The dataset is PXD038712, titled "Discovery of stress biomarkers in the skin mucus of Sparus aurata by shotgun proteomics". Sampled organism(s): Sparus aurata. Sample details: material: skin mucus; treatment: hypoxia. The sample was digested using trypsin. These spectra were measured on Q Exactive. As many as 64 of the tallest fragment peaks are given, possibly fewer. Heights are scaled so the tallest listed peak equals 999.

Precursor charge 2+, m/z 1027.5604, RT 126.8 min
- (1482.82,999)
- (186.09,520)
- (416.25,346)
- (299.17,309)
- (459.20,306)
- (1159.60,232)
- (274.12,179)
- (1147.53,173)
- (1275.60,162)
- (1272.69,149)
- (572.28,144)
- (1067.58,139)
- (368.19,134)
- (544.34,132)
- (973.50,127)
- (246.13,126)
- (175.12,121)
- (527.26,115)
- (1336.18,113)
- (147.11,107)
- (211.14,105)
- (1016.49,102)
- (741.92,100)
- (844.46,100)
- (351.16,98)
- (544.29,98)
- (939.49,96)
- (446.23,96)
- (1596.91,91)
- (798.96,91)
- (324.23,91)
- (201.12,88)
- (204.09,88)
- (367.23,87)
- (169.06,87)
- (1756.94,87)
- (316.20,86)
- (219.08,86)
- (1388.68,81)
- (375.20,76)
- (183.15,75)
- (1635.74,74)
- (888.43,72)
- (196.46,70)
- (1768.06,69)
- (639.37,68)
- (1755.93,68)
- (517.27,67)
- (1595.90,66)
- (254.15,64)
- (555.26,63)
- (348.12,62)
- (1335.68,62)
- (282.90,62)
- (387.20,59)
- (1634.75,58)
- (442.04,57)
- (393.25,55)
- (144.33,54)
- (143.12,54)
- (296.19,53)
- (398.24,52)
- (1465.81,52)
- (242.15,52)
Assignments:
147.11,y(1) +K
416.25,y(4) +PAT
544.34,y(5) +K
844.46,y(7) +NW
973.50,y(8) +E
1159.60,y(10) +SV
1272.69,y(11) +I
1482.82,y(13) +PI
741.92,y(13)++
1595.90,y(14) +L
1755.93,y(15) +C(+57.02)
186.09,b(2) +GQ
299.17,b(3) +I
459.20,b(4) +C(+57.02)
572.28,b(5) +L
398.24,y(4)-H2O
169.06,b(2)-NH3
555.26,b(5)-NH3
544.29,a(5)
183.15,internal-LP-CO
201.12,internal-IS
211.14,internal-LP
242.15,internal-QI
246.13,internal-IC(+57.02)-CO
274.12,internal-IC(+57.02)
324.23,internal-LPI
387.20,internal-IC(+57.02)L
639.37,internal-PIISVE
1596.91,y(14) iso1
1756.94,y(15) iso1
ID: GQIC(+57.02)LPIISVENWKPATK
How sure: confident
PTMs: carbamidomethylation on C4 | Elemental formula: C93H152N24O26S | Theoretical neutral mass: 2053.1030 Da | Precursor mass error: +1.6 ppm | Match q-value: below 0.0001 | Source protein: E2 ubiquitin-conjugating enzyme (ube2l3a, A0A671TQB6) | Location: 83-100 | Species: Sparus aurata